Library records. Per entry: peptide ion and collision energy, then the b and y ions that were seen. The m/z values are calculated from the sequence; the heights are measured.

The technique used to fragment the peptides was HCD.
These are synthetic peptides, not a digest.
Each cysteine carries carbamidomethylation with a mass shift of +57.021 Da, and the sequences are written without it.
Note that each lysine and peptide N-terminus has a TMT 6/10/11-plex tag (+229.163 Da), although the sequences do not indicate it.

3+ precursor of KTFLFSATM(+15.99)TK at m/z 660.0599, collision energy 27
[474.818, 100] "b4++"
[548.352, 100] "b5++"
[591.868, 100] "b6++"
[627.387, 100] "b7++"
[677.910, 100] "b8++"

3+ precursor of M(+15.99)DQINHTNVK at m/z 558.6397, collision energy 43
[376.276, 100] "y1"
[377.206, 4] "b1"
[414.250, 7] "y5++"
[475.344, 50] "y2"
[492.233, 16] "b2"
[589.387, 78] "y3"
[620.291, 31] "b3"
[690.435, 63] "y4"
[733.375, 12] "b4"
[827.494, 5] "y5"
[847.418, 15] "b5"
[941.537, 3] "y6"

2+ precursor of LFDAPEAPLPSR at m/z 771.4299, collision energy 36
[175.119, 16] "y1"
[262.151, 1] "y2"
[343.254, 38] "b1"
[359.204, 15] "y3"
[472.288, 1] "y4"
[490.323, 13] "b2"
[569.341, 13] "y5"
[605.350, 100] "b3"
[640.378, 49] "y6"
[676.387, 34] "b4"
[769.420, 3] "y7"
[773.440, 3] "b5"
[866.473, 29] "y8"
[902.482, 25] "b6"
[937.510, 94] "y9"
[973.519, 25] "b7"
[1052.537, 14] "y10"
[1070.572, 3] "b8"
[1183.656, 10] "b9"
[1199.605, 26] "y11"

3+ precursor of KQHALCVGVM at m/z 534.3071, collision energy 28
[150.058, 28] "y1"
[249.127, 7] "y2"
[426.776, 3] "b3++"
[462.295, 7] "b4++"
[518.837, 15] "b5++"
[598.852, 25] "b6++"
[648.387, 15] "b7++"
[676.897, 100] "b8++"
[726.432, 26] "b9++"